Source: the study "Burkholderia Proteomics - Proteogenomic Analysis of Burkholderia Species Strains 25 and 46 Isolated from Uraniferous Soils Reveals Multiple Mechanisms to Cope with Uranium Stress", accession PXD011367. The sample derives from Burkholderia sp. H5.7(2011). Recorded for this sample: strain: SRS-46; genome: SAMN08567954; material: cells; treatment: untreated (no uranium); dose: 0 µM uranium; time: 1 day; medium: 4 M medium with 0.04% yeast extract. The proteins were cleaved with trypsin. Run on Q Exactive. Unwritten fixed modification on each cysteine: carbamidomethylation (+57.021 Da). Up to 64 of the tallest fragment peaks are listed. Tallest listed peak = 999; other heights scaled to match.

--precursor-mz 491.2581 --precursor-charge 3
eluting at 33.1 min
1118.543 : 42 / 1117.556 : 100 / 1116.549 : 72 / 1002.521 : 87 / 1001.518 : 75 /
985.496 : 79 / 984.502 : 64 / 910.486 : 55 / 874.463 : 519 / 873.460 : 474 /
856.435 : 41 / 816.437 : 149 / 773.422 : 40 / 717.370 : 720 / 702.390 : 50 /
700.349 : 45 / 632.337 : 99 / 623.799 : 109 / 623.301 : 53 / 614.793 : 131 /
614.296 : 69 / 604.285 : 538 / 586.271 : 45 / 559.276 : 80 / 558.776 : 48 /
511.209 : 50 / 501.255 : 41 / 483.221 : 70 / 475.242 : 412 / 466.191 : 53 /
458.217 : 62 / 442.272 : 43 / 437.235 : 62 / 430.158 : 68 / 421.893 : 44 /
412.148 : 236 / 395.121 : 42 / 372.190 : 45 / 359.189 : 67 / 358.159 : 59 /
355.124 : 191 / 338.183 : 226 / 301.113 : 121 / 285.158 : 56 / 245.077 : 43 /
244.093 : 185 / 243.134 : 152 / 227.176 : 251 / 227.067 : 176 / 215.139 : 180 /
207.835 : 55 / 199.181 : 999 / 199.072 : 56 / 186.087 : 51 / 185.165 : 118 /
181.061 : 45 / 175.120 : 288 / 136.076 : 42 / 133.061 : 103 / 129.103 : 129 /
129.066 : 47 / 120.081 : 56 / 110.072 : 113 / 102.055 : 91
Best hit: LLEDQGVIEHYR [firm, 99%]
Modifications: none | Mass error: +3.9 ppm | Cleavages seen: 10 of 11 | Measured neutral mass: 1470.752 Da | Residues the ladder does not order: none
Explained peaks:
102.055: Imm-E
110.072: Imm-H
136.076: Imm-Y
175.120: y1
186.087: int(QG)
199.181: a2
215.139: int(LE-CO)
227.067: int(ED-H2O)
227.176: b2
243.134: int(LE)
244.093: int(DQ)
245.077: int(ED)
285.158: int(QGV)
301.113: int(DQG)
338.183: y2
358.159: int(LED)
359.189: y5++
430.158: int(EDQG)
437.235: y7++
458.217: y3-NH3
475.242: y3
558.776: y9++
559.276: b10-NH3++
586.271: y4-H2O
604.285: y4
614.296: y10-H2O++
623.301: y10++
700.349: y5-NH3
717.370: y5
816.437: y6
856.435: y7-NH3
873.460: y7
874.463: y7 isotope
1001.518: y8
1002.521: y8 isotope
1116.549: y9
1117.556: b10-NH3